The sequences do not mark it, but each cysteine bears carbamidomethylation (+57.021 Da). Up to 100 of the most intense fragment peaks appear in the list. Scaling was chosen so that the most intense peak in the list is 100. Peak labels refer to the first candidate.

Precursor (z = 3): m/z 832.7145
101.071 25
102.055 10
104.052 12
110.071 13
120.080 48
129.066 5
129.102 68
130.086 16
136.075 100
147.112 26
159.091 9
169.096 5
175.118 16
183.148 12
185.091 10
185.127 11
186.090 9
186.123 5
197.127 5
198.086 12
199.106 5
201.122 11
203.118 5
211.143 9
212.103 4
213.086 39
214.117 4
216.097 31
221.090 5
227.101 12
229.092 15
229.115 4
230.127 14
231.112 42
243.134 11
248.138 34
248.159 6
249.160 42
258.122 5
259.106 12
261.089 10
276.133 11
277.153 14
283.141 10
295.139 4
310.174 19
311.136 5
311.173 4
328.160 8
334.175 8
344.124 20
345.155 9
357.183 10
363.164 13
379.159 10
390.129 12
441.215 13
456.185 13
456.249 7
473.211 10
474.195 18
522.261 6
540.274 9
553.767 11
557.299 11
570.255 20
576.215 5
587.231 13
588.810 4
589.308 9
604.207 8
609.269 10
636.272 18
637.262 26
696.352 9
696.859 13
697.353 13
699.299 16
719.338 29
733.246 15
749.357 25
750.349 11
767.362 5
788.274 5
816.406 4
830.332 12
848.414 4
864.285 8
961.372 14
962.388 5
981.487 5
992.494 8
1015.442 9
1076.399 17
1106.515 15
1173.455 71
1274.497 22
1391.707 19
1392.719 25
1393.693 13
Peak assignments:
147.112 → y1 +K
310.174 → y2 +Y
441.215 → y3 +M
570.255 → y4 +E
699.299 → y5 +E
830.332 → y6 +M
961.372 → y7 +M
1076.399 → y8 +D
1173.455 → y9 +P
587.231 → y9++
1274.497 → y10 +T
276.133 → b2 +QF
363.164 → b3 +S
767.362 → b6 +QYI
129.102 → y1-H2O
130.086 → y1-NH3
258.122 → b2-H2O
259.106 → b2-NH3
345.155 → b3-H2O
473.211 → b4-H2O
474.195 → b4-NH3
636.272 → b5-H2O
637.262 → b5-NH3
749.357 → b6-H2O
750.349 → b6-NH3
1106.515 → b9-NH3
553.767 → b9-NH3++
101.071 → a1
248.138 → a2
185.091 → int. PD-CO
186.123 → int. NV-CO
198.086 → int. SQ-H2O
199.106 → int. TP
201.122 → int. VT
213.086 → int. PD
214.117 → int. NV
216.097 → int. SQ
229.092 → int. NN
249.160 → int. YI-CO
261.089 → int. ME
277.153 → int. YI
328.160 → int. NNV
344.124 → int. PDM
357.183 → int. KNN
379.159 → int. SQY
390.129 → int. MEE
604.207 → int. PDMME
733.246 → int. PDMMEE
102.055 → Imm-E
104.052 → Imm-M
120.080 → Imm-F
136.075 → Imm-Y
Likeliest peptide: QFSQYIKNNVTPDMMEEMYK - very strong
Modifications: none; Chemical formula: C109H166N26O35S3; Mass error: +1.8 ppm; Cleavages seen: 13 of 19; Species: Mus musculus; Precursor neutral mass: 2495.122 Da

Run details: Origin (species): Mus musculus. The sample: strain: RAW264.7; material: small extracellular vesicles from maturing osteoclasts; treatment: RANKL 100 ng/mL and M-CSF 10 ng/mL; medium: alpha-MEM with 10% FBS; extract: 100,000 g pellet, tryptic digest. The peptides come from proteins digested with trypsin. Mass spectrometer: Q Exactive.